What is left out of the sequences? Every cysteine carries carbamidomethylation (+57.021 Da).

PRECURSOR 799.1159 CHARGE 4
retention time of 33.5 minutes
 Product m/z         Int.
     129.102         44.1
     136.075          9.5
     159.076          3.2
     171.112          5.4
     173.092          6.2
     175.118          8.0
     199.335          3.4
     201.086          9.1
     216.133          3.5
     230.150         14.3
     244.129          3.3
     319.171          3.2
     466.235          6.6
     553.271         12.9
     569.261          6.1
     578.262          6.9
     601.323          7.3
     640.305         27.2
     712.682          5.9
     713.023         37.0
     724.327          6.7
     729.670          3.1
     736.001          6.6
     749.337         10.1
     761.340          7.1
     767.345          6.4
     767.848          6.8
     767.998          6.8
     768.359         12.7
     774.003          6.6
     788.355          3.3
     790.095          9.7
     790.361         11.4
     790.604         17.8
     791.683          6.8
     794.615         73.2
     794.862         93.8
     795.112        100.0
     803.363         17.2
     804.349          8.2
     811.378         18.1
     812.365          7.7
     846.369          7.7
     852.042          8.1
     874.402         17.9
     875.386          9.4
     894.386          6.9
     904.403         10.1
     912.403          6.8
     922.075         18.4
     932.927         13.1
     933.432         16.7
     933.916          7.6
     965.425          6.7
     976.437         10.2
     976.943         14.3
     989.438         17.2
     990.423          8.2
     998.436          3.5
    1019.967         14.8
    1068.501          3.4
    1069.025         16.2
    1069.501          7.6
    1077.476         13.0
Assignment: EATKGFYDKDSSGWSSSKDKDAYSSFGSR - almost certain, 99%
Modifications: none
Chemical formula: C138H201N37O51
Calculated mass: 3192.4272 Da
Organism: Homo sapiens
Order not shown by the fragments: E1-A2, T3-K4, F6-D8, S16-K20, G27-S28
Interpreted peaks: y(1) at 175.118, y(3) at 319.171, y(4) at 466.235, y(5) at 553.271, y(6) at 640.305, y(7) at 803.363, y(8) at 874.402, y(9) at 989.438, y(14)^2 at 767.848, y(15)^2 at 811.378, y(16)^2 at 904.403, y(17)^2 at 932.927, y(18)^2 at 976.437, y(19)^2 at 1019.967, y(20)^2 at 1077.476, y(21)^3 at 761.340, y(25)^3 at 922.075, b(2) at 201.086, b(5)^2 at 244.129, b(8) at 912.403, b(10)^2 at 578.262, b(21)^3 at 774.003, b(23)^3 at 852.042, b(8)-18 at 894.386, b(10)-18^2 at 569.261, a(2) at 173.092, precursor-18^4 at 794.615, precursor-17^4 at 794.862, int SK at 216.133, int TK at 230.150, Y immonium at 136.075, precursor-17^4 13C at 795.112, y(17)^2 13C at 933.432, y(18)^2 13C at 976.943

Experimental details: Species: Homo sapiens. Conditions of this sample: strain: HEK293T; medium: DMEM with 10% fetal calf serum and 2 mM glutamine; method: Q Exactive, HCD, label-free. Proteolysis was carried out with trypsin. Fragmentation = HCD.